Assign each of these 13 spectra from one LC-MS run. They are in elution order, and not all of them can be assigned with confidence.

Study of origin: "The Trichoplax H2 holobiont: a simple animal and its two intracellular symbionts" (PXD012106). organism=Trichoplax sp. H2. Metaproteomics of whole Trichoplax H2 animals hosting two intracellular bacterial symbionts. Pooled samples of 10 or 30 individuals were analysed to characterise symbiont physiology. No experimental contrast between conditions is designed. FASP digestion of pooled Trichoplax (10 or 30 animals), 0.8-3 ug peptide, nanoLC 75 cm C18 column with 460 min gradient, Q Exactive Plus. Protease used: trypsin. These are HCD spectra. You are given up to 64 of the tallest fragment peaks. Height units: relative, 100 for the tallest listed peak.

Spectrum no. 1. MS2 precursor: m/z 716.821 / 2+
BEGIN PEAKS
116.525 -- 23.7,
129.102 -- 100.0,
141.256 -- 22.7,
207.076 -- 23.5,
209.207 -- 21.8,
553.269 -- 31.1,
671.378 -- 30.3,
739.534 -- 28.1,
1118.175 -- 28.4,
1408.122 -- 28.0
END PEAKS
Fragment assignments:
m/z 553.269: y5+
Candidates, best first:
1. KDFSSAEDYTGGR (prob. 0.60)
Neutral mass: 1431.627 Da

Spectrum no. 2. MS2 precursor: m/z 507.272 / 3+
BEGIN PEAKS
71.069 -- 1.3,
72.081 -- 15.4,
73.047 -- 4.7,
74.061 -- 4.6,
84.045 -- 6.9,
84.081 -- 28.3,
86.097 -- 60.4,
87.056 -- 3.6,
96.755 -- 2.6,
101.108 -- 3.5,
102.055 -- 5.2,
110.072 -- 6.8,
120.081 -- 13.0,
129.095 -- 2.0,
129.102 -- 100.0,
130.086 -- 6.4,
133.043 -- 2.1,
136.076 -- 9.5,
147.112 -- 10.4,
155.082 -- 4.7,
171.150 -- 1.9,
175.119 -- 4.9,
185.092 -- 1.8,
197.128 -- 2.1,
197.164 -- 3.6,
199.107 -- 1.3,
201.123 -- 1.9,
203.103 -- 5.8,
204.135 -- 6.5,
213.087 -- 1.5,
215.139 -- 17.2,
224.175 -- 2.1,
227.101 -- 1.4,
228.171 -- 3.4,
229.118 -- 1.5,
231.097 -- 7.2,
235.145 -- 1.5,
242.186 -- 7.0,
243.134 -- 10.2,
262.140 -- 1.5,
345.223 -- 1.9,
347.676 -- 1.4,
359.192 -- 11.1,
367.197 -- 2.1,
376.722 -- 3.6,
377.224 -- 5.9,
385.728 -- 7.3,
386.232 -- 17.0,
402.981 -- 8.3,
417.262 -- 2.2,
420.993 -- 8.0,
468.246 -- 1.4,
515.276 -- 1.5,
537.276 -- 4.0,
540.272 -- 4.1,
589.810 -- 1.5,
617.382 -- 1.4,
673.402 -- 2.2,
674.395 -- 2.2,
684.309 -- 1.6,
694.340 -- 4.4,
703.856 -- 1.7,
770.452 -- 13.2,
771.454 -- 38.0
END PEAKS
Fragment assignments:
m/z 147.112: y1+
m/z 74.061: y1++
m/z 204.135: y2+
m/z 367.197: y3+
m/z 468.246: y4+
m/z 694.340: y6+
m/z 347.676: y6++
m/z 540.272: y9++
m/z 589.810: y10++
m/z 703.856: y12++
m/z 243.134: b2+
m/z 129.102: y1-H2O+
m/z 130.086: y1-NH3+
m/z 215.139: a2+
m/z 72.081: immonium V
m/z 84.045: immonium E-H2O
m/z 84.081: immonium K-NH3
m/z 86.097: immonium L/I
m/z 101.108: immonium K
m/z 102.055: immonium E
m/z 136.076: immonium Y
Candidates, best first:
1. LEVVKQEPETYGK (prob. 0.99)
Molecular formula: C68H110N16O23
Theoretical neutral mass: 1518.7930 Da
Backbone bonds with an ion: 9 of 12
Neutral mass: 1518.794 Da

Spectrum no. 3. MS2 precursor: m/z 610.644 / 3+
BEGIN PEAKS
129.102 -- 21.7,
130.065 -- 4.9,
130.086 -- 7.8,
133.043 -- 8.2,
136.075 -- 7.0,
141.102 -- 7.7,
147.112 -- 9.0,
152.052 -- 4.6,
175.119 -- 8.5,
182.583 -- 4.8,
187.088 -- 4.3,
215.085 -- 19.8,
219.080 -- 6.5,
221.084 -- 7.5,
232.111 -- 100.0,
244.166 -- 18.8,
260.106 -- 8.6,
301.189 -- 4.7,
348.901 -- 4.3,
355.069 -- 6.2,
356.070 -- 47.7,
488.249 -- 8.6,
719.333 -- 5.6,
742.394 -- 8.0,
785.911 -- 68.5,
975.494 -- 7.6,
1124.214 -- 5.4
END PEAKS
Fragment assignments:
m/z 147.112: y1+
m/z 244.166: y2+
m/z 301.189: y3+
m/z 742.394: y14++
m/z 785.911: y15++
m/z 260.106: b2+
m/z 129.102: y1-H2O+
m/z 130.086: y1-NH3+
m/z 133.043: a1+
m/z 232.111: a2+
Candidates, best first:
1. C(+57.02)VSNQRPLLDSGTTGPK (prob. 0.90)
Molecular formula: C75H128N24O27S
Theoretical neutral mass: 1828.9101 Da
Backbone bonds with an ion: 5 of 16
Neutral mass: 1828.910 Da

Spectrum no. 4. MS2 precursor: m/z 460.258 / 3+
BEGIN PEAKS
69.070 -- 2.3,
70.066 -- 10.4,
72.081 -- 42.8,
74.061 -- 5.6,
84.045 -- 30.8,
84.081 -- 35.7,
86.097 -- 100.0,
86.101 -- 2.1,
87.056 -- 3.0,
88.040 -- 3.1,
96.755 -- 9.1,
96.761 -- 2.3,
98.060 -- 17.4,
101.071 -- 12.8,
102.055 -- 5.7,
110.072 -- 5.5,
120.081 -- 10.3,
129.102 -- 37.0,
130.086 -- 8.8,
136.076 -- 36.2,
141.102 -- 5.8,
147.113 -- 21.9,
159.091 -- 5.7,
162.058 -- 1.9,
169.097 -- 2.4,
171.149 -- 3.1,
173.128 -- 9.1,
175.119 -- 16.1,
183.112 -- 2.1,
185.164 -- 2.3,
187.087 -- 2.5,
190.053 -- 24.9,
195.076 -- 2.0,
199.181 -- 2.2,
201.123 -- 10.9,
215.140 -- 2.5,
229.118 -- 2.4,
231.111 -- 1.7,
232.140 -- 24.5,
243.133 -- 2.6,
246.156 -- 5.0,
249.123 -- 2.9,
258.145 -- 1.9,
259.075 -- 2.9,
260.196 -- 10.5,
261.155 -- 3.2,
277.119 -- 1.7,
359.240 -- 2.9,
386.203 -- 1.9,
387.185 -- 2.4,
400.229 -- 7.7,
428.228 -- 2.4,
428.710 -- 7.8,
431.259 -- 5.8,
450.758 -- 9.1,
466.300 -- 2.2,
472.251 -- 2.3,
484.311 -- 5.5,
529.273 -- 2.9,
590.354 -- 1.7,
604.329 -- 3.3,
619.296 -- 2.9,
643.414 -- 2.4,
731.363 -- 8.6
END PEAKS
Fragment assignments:
m/z 147.113: y1+
m/z 74.061: y1++
m/z 604.329: y5+
m/z 484.311: b4+
m/z 129.102: y1-H2O+
m/z 130.086: y1-NH3+
m/z 258.145: y2-H2O+
m/z 386.203: y3-H2O+
m/z 387.185: y3-NH3+
m/z 466.300: b4-H2O+
m/z 84.045: immonium E-H2O
m/z 84.081: immonium K-NH3
m/z 86.097: immonium L/I
m/z 101.071: immonium Q
m/z 102.055: immonium E
m/z 136.076: immonium Y
Candidates, best first:
1. KLIEYQSIQEK (prob. 0.85)
Molecular formula: C62H103N15O20
Theoretical neutral mass: 1377.7504 Da
Backbone bonds with an ion: 3 of 10
Neutral mass: 1377.752 Da

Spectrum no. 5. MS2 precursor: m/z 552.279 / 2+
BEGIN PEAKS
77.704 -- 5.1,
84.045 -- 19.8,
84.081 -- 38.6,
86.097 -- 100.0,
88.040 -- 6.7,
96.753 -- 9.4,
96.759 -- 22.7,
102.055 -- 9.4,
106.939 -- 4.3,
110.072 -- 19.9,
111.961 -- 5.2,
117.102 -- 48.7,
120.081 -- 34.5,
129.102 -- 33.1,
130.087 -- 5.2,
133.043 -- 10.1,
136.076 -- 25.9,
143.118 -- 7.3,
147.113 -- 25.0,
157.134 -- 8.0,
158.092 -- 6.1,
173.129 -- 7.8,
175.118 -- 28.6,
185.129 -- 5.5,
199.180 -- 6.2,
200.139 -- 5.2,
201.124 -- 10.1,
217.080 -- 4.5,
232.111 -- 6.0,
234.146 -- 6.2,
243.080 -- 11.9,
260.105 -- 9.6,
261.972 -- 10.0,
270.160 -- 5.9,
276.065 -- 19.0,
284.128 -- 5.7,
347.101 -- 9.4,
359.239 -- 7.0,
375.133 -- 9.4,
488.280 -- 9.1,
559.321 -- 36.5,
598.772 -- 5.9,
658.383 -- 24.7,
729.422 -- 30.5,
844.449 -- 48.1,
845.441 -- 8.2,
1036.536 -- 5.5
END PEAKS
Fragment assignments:
m/z 175.118: y1+
m/z 359.239: y3+
m/z 488.280: y4+
m/z 559.321: y5+
m/z 658.383: y6+
m/z 729.422: y7+
m/z 844.449: y8+
m/z 260.105: b2+
m/z 375.133: b3+
m/z 158.092: y1-NH3+
m/z 232.111: a2+
m/z 157.134: internal LA-CO
m/z 185.129: internal LA
m/z 276.065: internal C(+57.02)D
m/z 347.101: internal C(+57.02)DA
m/z 84.045: immonium E-H2O
m/z 86.097: immonium L/I
m/z 88.040: immonium D
m/z 102.055: immonium E
m/z 133.043: immonium C(cam)
Candidates, best first:
1. VC(+57.02)DAVAELAR (prob. 0.99)
Molecular formula: C45H78N14O16S
Theoretical neutral mass: 1102.5441 Da
Backbone bonds with an ion: 7 of 9
Neutral mass: 1102.543 Da

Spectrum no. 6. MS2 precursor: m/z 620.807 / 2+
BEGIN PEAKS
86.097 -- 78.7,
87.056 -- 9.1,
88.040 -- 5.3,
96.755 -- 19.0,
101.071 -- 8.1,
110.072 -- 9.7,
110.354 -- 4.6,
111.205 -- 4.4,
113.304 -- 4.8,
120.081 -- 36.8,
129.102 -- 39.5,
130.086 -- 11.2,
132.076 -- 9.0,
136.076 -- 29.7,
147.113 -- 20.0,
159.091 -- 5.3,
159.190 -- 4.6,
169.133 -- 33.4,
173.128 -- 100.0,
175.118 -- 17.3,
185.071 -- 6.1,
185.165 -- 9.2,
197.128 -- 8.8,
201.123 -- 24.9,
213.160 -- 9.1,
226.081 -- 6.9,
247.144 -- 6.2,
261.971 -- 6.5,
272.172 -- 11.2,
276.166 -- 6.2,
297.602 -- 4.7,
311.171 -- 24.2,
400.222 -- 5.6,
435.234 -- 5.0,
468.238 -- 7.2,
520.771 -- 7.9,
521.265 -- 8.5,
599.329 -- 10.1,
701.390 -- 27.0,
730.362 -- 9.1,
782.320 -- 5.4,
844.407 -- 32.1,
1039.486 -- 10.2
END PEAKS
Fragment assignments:
m/z 175.118: y1+
m/z 272.172: y2+
m/z 400.222: y3+
m/z 599.329: y5+
m/z 730.362: y6+
m/z 844.407: y7+
m/z 520.771: y9++
m/z 87.056: immonium N
m/z 101.071: immonium Q
Candidates, best first:
1. (+42.01)-SAPVNMAQQPR (prob. 0.90)
Molecular formula: C51H85N17O17S
Theoretical neutral mass: 1239.6030 Da
Backbone bonds with an ion: 7 of 10
Neutral mass: 1239.599 Da

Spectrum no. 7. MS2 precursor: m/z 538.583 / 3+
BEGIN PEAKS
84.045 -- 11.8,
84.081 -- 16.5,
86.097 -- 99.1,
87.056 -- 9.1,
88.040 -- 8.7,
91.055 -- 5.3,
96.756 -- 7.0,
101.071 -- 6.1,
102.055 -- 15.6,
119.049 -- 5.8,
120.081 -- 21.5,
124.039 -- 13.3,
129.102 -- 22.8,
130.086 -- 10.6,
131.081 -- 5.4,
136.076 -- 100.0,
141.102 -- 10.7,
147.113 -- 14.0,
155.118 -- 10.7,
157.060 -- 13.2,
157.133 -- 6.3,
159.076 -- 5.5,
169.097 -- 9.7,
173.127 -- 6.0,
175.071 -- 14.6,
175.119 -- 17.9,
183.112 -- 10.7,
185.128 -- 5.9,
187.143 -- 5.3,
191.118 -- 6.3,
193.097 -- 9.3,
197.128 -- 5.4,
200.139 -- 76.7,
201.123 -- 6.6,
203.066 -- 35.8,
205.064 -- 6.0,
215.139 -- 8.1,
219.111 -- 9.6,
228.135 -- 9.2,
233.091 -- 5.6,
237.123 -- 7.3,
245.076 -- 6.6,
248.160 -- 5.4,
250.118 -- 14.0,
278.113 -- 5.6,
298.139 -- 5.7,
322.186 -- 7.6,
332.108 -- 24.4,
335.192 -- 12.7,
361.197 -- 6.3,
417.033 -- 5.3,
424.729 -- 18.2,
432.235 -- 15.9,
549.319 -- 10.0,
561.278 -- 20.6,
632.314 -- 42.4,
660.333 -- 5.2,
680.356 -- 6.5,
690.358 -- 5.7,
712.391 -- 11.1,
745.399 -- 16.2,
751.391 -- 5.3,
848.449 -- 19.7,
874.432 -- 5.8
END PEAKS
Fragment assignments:
m/z 147.113: y1+
m/z 248.160: y2+
m/z 335.192: y3+
m/z 549.319: y5+
m/z 712.391: y6+
m/z 278.113: b2+
m/z 129.102: y1-H2O+
m/z 130.086: y1-NH3+
m/z 87.056: a1+
m/z 250.118: a2+
m/z 84.081: immonium K-NH3
m/z 86.097: immonium L/I
m/z 88.040: immonium D
m/z 136.076: immonium Y
Candidates, best first:
1. NYDGSTTYYTISTK (prob. 0.90)
Molecular formula: C71H104N16O27
Theoretical neutral mass: 1612.7257 Da
Backbone bonds with an ion: 6 of 13
Neutral mass: 1612.727 Da
Probably mixed in: SDELAEAWR (2+), giving y1+ 175.119, b2+ 203.066, b3+ 332.108, y2+ 361.197, y3+ 432.235, y4+ 561.278, y5+ 632.314, y6+ 745.399

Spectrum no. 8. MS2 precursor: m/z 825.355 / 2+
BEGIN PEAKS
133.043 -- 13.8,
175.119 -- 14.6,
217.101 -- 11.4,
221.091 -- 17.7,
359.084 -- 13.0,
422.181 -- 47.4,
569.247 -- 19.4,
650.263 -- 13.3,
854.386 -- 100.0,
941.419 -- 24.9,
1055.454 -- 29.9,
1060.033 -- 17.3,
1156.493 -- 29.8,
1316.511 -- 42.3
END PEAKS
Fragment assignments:
m/z 175.119: y1+
m/z 422.181: y3+
m/z 569.247: y4+
m/z 854.386: y7+
m/z 941.419: y8+
m/z 1055.454: y9+
m/z 1156.493: y10+
m/z 1316.511: y11+
m/z 221.091: b2+
m/z 650.263: y11-NH3++
m/z 133.043: immonium C(cam)
Candidates, best first:
1. YGIC(+57.02)TNSPSTFSC(+57.02)R (prob. 0.99)
Molecular formula: C68H104N20O24S2
Theoretical neutral mass: 1648.6974 Da
Backbone bonds with an ion: 9 of 13
Neutral mass: 1648.695 Da

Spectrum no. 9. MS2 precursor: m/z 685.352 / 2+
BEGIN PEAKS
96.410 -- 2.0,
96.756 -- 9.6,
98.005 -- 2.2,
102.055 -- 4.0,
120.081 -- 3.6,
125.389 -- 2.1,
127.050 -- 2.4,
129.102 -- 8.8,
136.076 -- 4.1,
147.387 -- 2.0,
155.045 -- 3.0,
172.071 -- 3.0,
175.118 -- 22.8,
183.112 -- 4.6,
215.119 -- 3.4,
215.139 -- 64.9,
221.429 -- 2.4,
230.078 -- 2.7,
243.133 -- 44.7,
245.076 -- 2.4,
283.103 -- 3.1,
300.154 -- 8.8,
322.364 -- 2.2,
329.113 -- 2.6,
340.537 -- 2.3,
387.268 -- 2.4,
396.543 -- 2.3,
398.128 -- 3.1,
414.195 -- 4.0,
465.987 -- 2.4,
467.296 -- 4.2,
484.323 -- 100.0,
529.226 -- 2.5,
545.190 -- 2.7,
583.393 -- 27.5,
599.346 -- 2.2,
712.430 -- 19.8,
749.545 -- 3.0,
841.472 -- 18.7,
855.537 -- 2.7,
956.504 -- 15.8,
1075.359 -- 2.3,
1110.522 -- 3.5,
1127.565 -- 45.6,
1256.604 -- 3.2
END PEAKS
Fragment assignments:
m/z 175.118: y1+
m/z 387.268: y3+
m/z 484.323: y4+
m/z 583.393: y5+
m/z 712.430: y6+
m/z 841.472: y7+
m/z 956.504: y8+
m/z 1127.565: y10+
m/z 1256.604: y11+
m/z 243.133: b2+
m/z 300.154: b3+
m/z 414.195: b4+
m/z 529.226: b5+
m/z 467.296: y4-NH3+
m/z 1110.522: y10-NH3+
m/z 215.139: a2+
m/z 172.071: internal GN
m/z 230.078: internal ND
m/z 245.076: internal DE
m/z 102.055: immonium E
Candidates, best first:
1. IEGNDEEVPLVR (prob. 0.99)
Molecular formula: C58H96N16O22
Theoretical neutral mass: 1368.6885 Da
Backbone bonds with an ion: 10 of 11
Neutral mass: 1368.689 Da

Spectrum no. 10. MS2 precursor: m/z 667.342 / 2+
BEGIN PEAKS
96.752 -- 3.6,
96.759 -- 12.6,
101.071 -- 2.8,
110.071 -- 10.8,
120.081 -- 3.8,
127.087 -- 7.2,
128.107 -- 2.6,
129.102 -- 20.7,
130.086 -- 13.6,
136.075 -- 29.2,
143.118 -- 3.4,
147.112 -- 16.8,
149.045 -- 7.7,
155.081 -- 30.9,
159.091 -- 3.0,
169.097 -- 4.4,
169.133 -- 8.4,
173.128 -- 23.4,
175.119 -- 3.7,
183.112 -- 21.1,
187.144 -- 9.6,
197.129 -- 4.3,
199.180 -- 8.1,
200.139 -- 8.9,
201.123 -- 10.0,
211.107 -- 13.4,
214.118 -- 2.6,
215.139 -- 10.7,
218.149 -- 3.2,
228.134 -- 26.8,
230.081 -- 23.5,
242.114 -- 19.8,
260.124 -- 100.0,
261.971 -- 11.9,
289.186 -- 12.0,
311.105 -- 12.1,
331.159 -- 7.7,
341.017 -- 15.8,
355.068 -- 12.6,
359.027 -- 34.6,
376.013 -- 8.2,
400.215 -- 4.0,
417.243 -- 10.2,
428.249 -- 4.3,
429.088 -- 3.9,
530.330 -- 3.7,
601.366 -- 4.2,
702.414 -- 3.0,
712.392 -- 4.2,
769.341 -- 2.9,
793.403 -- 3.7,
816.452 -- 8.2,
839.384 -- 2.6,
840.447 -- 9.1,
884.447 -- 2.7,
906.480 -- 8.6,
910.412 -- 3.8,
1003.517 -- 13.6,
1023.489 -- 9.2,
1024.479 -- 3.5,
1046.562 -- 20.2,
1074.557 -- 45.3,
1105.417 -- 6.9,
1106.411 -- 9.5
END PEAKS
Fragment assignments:
m/z 260.124: y3+
m/z 331.159: y4+
m/z 712.392: b6+
m/z 840.447: b7+
m/z 1003.517: b8+
m/z 1074.557: b9+
m/z 242.114: y3-H2O+
m/z 199.180: a2+
m/z 1046.562: a9+
m/z 101.071: immonium Q
m/z 136.075: immonium Y
Candidates, best first:
1. LLDRVDQYAPGS (prob. 0.90)
Molecular formula: C58H92N16O20
Theoretical neutral mass: 1332.6674 Da
Backbone bonds with an ion: 4 of 11
Neutral mass: 1332.669 Da

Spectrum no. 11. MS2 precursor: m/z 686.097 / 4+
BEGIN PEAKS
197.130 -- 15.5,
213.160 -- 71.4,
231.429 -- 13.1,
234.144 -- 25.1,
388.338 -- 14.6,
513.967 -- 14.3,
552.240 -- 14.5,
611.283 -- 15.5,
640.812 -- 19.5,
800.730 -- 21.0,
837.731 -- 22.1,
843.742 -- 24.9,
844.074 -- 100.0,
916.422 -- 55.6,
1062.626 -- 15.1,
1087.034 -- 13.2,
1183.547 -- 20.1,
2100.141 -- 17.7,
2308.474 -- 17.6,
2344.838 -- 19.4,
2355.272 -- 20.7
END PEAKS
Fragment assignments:
m/z 234.144: y2+
m/z 640.812: y11++
m/z 916.422: y16++
m/z 611.283: y16+++
m/z 800.730: y21+++
m/z 843.742: y22+++
m/z 213.160: b2+
Candidates, best first:
1. VIELDNLIHEAVDAFERGELDESK (prob. 0.60)
Neutral mass: 2740.359 Da

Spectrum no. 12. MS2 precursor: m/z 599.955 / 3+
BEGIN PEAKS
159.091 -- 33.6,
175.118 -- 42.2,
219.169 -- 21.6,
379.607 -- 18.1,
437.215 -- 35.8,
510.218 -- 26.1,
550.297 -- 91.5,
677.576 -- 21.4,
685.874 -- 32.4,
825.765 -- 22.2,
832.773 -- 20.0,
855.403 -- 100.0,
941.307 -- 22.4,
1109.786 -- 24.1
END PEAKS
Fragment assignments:
m/z 175.118: y1+
m/z 437.215: y3+
m/z 550.297: y4+
m/z 855.403: y7+
m/z 159.091: immonium W
Candidates, best first:
1. TNAVEEWISSMIFDR (prob. 0.90)
Molecular formula: C79H120N20O26S
Theoretical neutral mass: 1796.8403 Da
Backbone bonds with an ion: 4 of 14
Neutral mass: 1796.843 Da

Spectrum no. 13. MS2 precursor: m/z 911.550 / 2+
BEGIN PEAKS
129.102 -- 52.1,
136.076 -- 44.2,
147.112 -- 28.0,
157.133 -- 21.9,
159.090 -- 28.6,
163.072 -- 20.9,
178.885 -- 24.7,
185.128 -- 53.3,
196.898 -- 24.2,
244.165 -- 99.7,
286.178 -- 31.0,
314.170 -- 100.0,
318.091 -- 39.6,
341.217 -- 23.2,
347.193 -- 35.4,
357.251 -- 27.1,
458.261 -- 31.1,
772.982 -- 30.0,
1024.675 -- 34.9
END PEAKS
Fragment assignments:
m/z 147.112: y1+
m/z 244.165: y2+
m/z 357.251: y3+
m/z 1024.675: y9+
m/z 185.128: b2+
m/z 314.170: b3+
m/z 129.102: y1-H2O+
m/z 157.133: a2+
m/z 286.178: a3+
m/z 341.217: internal LVQ
Candidates, best first:
1. IAELELETLLVQLLPK (prob. 0.90)
Molecular formula: C85H148N18O25
Theoretical neutral mass: 1821.0863 Da
Backbone bonds with an ion: 6 of 15
Neutral mass: 1821.085 Da